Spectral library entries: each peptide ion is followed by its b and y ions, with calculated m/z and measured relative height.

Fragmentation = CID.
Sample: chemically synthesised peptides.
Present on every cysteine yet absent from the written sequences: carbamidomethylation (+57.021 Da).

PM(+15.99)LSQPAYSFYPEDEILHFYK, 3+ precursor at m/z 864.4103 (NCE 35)
(245.095,2) b2
(310.176,4) y2
(354.197,1) y5^2
(358.180,12) b3
(410.739,4) y6^2
(445.212,5) b4
(457.245,13) y3
(475.261,3) y7^2
(532.774,3) y8^2
(573.270,19) b5
(594.303,19) y4
(597.295,3) y9^2
(645.822,68) y10^2
(670.323,4) b6
(707.388,10) y5
(727.354,31) y11^2
(741.360,20) b7
(800.888,16) y12^2
(820.472,10) y6
(844.404,15) y13^2
(904.423,15) b8
(925.935,9) y14^2
(949.514,6) y7
(961.454,5) y15^2
(991.455,9) b9
(1009.980,79) y16^2
(1064.541,10) y8
(1067.993,17) b18^2
(1074.010,4) y17^2
(1117.526,32) y18^2
(1138.524,29) b10
(1141.527,11) b19^2
(1174.068,45) y19^2
(1193.584,6) y9
(1223.059,8) b20^2
(1247.585,6) y20^2
(1290.636,100) y10
(1301.587,19) b11
(1398.640,1) b12
(1453.700,11) y11
(1527.682,1) b13
(1600.768,4) y12
(1642.709,1) b14
(1687.800,1) y13
(1771.752,1) b15
(1850.864,1) y14

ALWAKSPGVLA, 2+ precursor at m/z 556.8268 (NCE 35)
(185.128,4) b2
(203.139,10) y2
(302.207,1) y3
(329.190,1) b6^2
(336.208,1) y7^2
(359.229,1) y4
(371.208,11) b3
(377.716,1) b7^2
(406.227,1) b8^2
(442.245,14) b4
(456.282,21) y5
(464.766,100) y9^2
(512.303,40) b10^2
(521.308,1) y10^2
(543.314,4) y6
(570.340,3) b5
(657.372,4) b6
(671.409,21) y7
(742.446,22) y8
(754.425,1) b7
(811.446,1) b8
(910.515,30) b9
(928.525,16) y9
(1023.599,1) b10
(1041.609,1) y10

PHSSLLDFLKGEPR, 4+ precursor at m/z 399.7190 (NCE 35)
(175.119,1) y1
(196.115,1) y5^3
(201.111,1) y3^2
(205.095,2) b4^2
(229.622,2) y4^2
(233.810,1) y6^3
(235.119,2) b2
(261.637,2) b5^2
(272.172,9) y2
(282.833,1) y7^3
(293.669,1) y5^2
(318.179,14) b6^2
(321.175,8) y8^3
(322.151,1) b3
(350.211,8) y6^2
(358.870,21) y9^3
(375.693,11) b7^2
(409.183,7) b4
(423.745,22) y7^2
(425.575,1) y11^3
(442.235,1) b12^3
(449.227,2) b8^2
(454.586,1) y12^3
(458.236,2) y4
(474.586,1) b13^3
(481.259,100) y8^2
(500.272,1) y13^3
(522.267,31) b5
(537.801,38) y9^2
(569.816,1) b10^2
(586.331,1) y5
(594.343,3) y10^2
(598.327,1) b11^2
(635.351,3) b6
(662.848,1) b12^2
(699.415,1) y6
(711.375,1) b13^2
(750.378,1) b7
(897.446,1) b8
(1010.531,1) b9

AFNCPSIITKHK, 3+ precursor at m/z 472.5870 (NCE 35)
(142.589,1) y2^2
(147.113,1) y1
(219.113,11) b2
(257.161,1) y4^2
(284.172,1) y2
(313.703,1) y5^2
(333.156,1) b3
(370.245,1) y6^2
(412.267,1) y3
(413.761,1) y7^2
(462.287,6) y8^2
(493.186,2) b4
(513.314,1) y4
(542.303,7) y9^2
(590.239,29) b5
(599.324,100) y10^2
(626.398,2) y5
(635.324,1) b11^2
(672.858,5) y11^2
(677.271,1) b6
(739.482,1) y6
(790.355,1) b7
(826.515,1) y7
(903.439,1) b8
(923.567,1) y8
(1004.487,1) b9

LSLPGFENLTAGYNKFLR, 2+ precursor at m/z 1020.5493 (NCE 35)
(288.203,1) y2
(435.271,1) y3
(468.282,1) b5
(535.293,1) y9^2
(563.366,1) y4
(591.835,1) y10^2
(615.350,1) b6
(648.857,1) y11^2
(677.409,2) y5
(713.378,2) y12^2
(744.393,1) b7
(786.912,2) y13^2
(803.417,1) b15^2
(815.423,2) y14^2
(840.473,5) y6
(858.436,1) b8
(863.949,100) y15^2
(876.951,1) b16^2
(897.494,10) y7
(920.491,19) y16^2
(964.007,5) y17^2
(968.531,10) y8
(971.520,2) b9
(1069.579,14) y9
(1072.567,1) b10
(1143.604,1) b11
(1182.663,4) y10
(1200.626,1) b12
(1296.706,8) y11
(1363.689,1) b13
(1425.749,6) y12
(1477.732,1) b14
(1572.817,1) y13
(1605.827,1) b15
(1629.838,2) y14
(1726.891,4) y15
(1752.896,1) b16
(1865.980,1) b17

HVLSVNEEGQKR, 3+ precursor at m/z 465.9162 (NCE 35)
(152.111,1) y2^2
(175.119,4) y1
(216.140,1) y3^2
(219.129,1) b4^2
(237.135,20) b2
(244.651,5) y4^2
(303.214,3) y2
(309.172,7) y5^2
(350.219,3) b3
(373.693,3) y6^2
(390.206,2) b7^2
(430.715,10) y7^2
(431.272,10) y3
(437.251,6) b4
(454.727,1) b8^2
(480.249,4) y8^2
(488.294,17) y4
(523.765,12) y9^2
(536.319,6) b5
(580.307,100) y10^2
(611.315,1) b11^2
(617.337,10) y5
(629.841,31) y11^2
(650.362,7) b6
(746.379,4) y6
(779.405,8) b7
(860.422,3) y7
(908.447,2) b8
(959.490,1) y8
(965.469,1) b9
(1046.522,1) y9
(1093.527,1) b10

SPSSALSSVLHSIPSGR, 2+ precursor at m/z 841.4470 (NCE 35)
(272.124,1) b3
(319.172,2) y3
(359.156,2) b4
(416.225,100) y4
(430.193,5) b5
(483.280,1) y9^2
(529.309,27) y5
(543.277,10) b6
(570.312,2) y11^2
(577.296,1) b12^2
(616.341,67) y6
(626.854,5) y12^2
(630.309,4) b7
(662.373,5) y13^2
(682.364,3) b14^2
(705.889,15) y14^2
(717.341,2) b8
(749.405,16) y15^2
(753.400,84) y7
(754.391,21) b16^2
(816.410,8) b9
(866.484,63) y8
(929.494,12) b10
(965.553,20) y9
(1052.585,35) y10
(1066.553,46) b11
(1139.617,57) y11
(1153.585,29) b12
(1252.701,21) y12
(1266.669,69) b13
(1323.738,6) y13
(1363.722,3) b14
(1410.770,3) y14
(1450.754,1) b15
(1497.802,3) y15
(1507.775,1) b16

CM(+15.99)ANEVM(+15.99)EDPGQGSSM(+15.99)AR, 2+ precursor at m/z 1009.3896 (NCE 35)
(308.073,1) b2
(379.110,2) b3
(393.191,1) y3
(480.223,3) y4
(493.153,2) b4
(567.255,3) y5
(622.196,5) b5
(624.277,13) y6
(698.795,1) y13^2
(721.264,6) b6
(752.336,3) y7
(763.317,1) y14^2
(809.357,2) y8
(820.338,1) y15^2
(855.857,2) y16^2
(868.300,4) b7
(906.410,100) y9
(997.342,4) b8
(1021.437,12) y10
(1112.369,50) b9
(1150.479,10) y11
(1209.422,1) b10
(1266.443,2) b11
(1297.515,21) y12
(1394.502,9) b12
(1396.583,10) y13
(1451.524,2) b13
(1525.626,4) y14
(1538.556,2) b14
(1625.588,1) b15
(1639.669,3) y15
(1710.706,3) y16
(1772.623,1) b16
(1843.660,2) b17

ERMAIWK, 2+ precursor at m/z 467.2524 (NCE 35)
(147.113,15) y1
(259.160,1) y4^2
(286.151,4) b2
(301.160,1) b5^2
(324.681,1) y5^2
(333.192,40) y2
(394.200,5) b6^2
(402.731,80) y6^2
(417.191,3) b3
(446.276,7) y3
(488.229,11) b4
(517.313,3) y4
(601.313,100) b5
(648.354,6) y5
(787.392,86) b6
(804.455,2) y6

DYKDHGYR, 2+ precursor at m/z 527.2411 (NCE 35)
(175.119,9) y1
(324.148,2) y5^2
(330.143,3) b5^2
(338.182,4) y2
(388.196,21) y6^2
(395.204,9) y3
(407.193,6) b3
(440.185,8) b7^2
(469.728,100) y7^2
(522.219,57) b4
(532.263,7) y4
(647.290,21) y5
(659.278,18) b5
(775.385,4) y6
(879.363,5) b7

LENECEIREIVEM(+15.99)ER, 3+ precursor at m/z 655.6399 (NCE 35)
(226.102,2) y3^2
(243.134,8) b2
(304.162,1) y2
(340.158,2) y5^2
(357.177,2) b3
(396.700,2) y6^2
(451.197,4) y3
(461.221,1) y7^2
(486.219,3) b4
(522.743,5) b8^2
(539.271,10) y8^2
(580.240,15) y4
(587.264,20) b9^2
(595.814,6) y9^2
(643.806,14) b10^2
(679.308,25) y5
(693.340,3) b11^2
(740.350,20) y11^2
(757.861,3) b12^2
(775.293,2) b6
(792.392,4) y6
(804.871,12) y12^2
(861.893,100) y13^2
(888.377,2) b7
(895.900,2) b14^2
(921.435,3) y7
(926.414,14) y14^2
(1044.478,1) b8
(1077.536,1) y8
(1173.521,4) b9
(1190.620,1) y9
(1286.604,1) b10
(1385.673,1) b11